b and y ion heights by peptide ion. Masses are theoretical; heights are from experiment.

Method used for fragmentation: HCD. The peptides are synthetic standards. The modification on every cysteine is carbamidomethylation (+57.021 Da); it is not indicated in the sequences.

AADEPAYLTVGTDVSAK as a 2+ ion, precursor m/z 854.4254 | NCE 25
• peak 143.081 I=7 "b2"
• peak 147.113 I=3 "y1"
• peak 218.150 I=3 "y2"
• peak 258.108 I=29 "b3"
• peak 305.182 I=11 "y3"
• peak 387.151 I=34 "b4"
• peak 404.250 I=6 "y4"
• peak 484.204 I=6 "b5"
• peak 519.277 I=4 "y5"
• peak 555.241 I=12 "b6"
• peak 620.325 I=7 "y6"
• peak 661.354 I=100 "y13(2+)"
• peak 677.346 I=52 "y7"
• peak 718.304 I=21 "b7"
• peak 725.875 I=6 "y14(2+)"
• peak 776.415 I=25 "y8"
• peak 783.388 I=1 "y15(2+)"
• peak 831.388 I=19 "b8"
• peak 877.463 I=67 "y9"
• peak 932.436 I=6 "b9"
• peak 990.547 I=52 "y10"
• peak 1031.504 I=5 "b10"
• peak 1088.526 I=1 "b11"
• peak 1153.610 I=28 "y11"
• peak 1224.647 I=13 "y12"
• peak 1321.700 I=80 "y13"
• peak 1403.669 I=1 "b14"
• peak 1450.742 I=2 "y14"
• peak 1565.769 I=2 "y15"

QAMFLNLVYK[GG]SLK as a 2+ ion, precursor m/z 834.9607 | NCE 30
• peak 147.113 I=18 "y1"
• peak 200.103 I=49 "b2"
• peak 260.197 I=6 "y2"
• peak 331.143 I=57 "b3"
• peak 347.229 I=32 "y3"
• peak 478.212 I=16 "b4"
• peak 589.367 I=31 "y4"
• peak 591.296 I=4 "b5"
• peak 705.366 I=6 "b11(2+)"
• peak 735.413 I=5 "y11(2+)"
• peak 752.430 I=76 "y5"
• peak 851.499 I=70 "y6"
• peak 964.583 I=42 "y7"
• peak 1078.625 I=100 "y8"
• peak 1191.710 I=59 "y9"
• peak 1338.778 I=35 "y10"
• peak 1469.818 I=24 "y11"
• peak 1540.856 I=5 "y12"

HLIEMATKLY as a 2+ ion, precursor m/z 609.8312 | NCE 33
• peak 182.081 I=52 "y1"
• peak 251.150 I=100 "b2"
• peak 295.165 I=25 "y2"
• peak 364.234 I=22 "b3"
• peak 423.260 I=10 "y3"
• peak 493.277 I=19 "b4"
• peak 519.294 I=37 "b9(2+)"
• peak 624.317 I=20 "b5"
• peak 695.354 I=46 "b6"
• peak 726.385 I=6 "y6"
• peak 796.402 I=50 "b7"
• peak 855.428 I=7 "y7"
• peak 924.497 I=23 "b8"
• peak 968.512 I=23 "y8"
• peak 1081.596 I=9 "y9"

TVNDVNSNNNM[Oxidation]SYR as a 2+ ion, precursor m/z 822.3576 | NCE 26
• peak 175.119 I=15 "y1"
• peak 201.123 I=43 "b2"
• peak 315.166 I=10 "b3"
• peak 425.214 I=18 "y3"
• peak 430.193 I=52 "b4"
• peak 529.262 I=16 "b5"
• peak 572.250 I=9 "y4"
• peak 686.293 I=18 "y5"
• peak 722.299 I=34 "y12(2+)"
• peak 800.336 I=22 "y6"
• peak 914.378 I=22 "y7"
• peak 1001.411 I=51 "y8"
• peak 1115.453 I=100 "y9"
• peak 1214.522 I=22 "y10"
• peak 1329.549 I=20 "y11"
• peak 1443.592 I=14 "y12"

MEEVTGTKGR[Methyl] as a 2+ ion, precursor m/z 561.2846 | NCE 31
• peak 189.135 I=4 "y1"
• peak 246.156 I=5 "y2"
• peak 261.090 I=57 "b2"
• peak 317.188 I=13 "y6(2+)"
• peak 366.722 I=14 "y7(2+)"
• peak 374.251 I=3 "y3"
• peak 390.133 I=60 "b3"
• peak 431.243 I=43 "y8(2+)"
• peak 475.299 I=4 "y4"
• peak 489.201 I=5 "b4"
• peak 495.764 I=24 "y9(2+)"
• peak 532.320 I=44 "y5"
• peak 633.368 I=100 "y6"
• peak 732.436 I=33 "y7"
• peak 861.479 I=56 "y8"
• peak 990.521 I=14 "y9"